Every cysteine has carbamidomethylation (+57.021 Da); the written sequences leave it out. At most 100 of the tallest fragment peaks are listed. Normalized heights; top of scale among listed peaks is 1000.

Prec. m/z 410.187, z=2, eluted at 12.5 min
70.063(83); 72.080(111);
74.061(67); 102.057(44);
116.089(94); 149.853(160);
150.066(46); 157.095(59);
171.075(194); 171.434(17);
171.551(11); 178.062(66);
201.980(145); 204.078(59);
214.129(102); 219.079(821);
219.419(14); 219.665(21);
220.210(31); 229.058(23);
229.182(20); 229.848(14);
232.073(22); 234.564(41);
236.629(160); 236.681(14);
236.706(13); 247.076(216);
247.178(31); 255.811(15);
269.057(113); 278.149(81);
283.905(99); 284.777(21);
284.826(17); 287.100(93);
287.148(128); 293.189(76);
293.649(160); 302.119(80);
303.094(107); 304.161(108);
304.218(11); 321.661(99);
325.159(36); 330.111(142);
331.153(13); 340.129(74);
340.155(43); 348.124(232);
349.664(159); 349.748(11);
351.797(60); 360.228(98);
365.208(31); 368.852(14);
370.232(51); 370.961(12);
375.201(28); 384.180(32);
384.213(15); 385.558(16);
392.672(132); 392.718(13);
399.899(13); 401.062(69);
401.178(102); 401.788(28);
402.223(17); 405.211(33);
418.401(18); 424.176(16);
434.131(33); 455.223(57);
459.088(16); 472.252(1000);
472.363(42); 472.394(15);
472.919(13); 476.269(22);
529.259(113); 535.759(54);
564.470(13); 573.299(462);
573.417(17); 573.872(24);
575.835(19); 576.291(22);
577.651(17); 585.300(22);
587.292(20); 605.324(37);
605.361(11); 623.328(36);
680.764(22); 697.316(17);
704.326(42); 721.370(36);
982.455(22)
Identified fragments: 304.161 = y2, 375.201 = y3, 472.252 = y4, 236.629 = y4(2+), 573.299 = y5, 287.148 = y5(2+), 704.326 = y6, 247.076 = b2, 348.124 = b3, 455.223 = y4-17, 278.149 = y5-18(2+), 330.111 = b3-18, 219.079 = a2, 401.178 = parent-18(2+), 70.063 = immonium P, 74.061 = immonium T
ID: DMTPAER
Match confidence: confident, 98%
Runners-up: n/a
Modified residues: none
Formula: C32H54N10O13S
Intensity explained: 49%
Bond coverage: 5 of 6
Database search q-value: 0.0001
Protein's organism: Haloferax mediterranei
Observed mass: 818.359 Da

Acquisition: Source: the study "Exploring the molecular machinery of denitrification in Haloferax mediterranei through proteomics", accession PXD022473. The sample was sourced from Haloferax mediterranei ATCC 33500. For digestion, trypsin was used. The data were collected using CID fragmentation.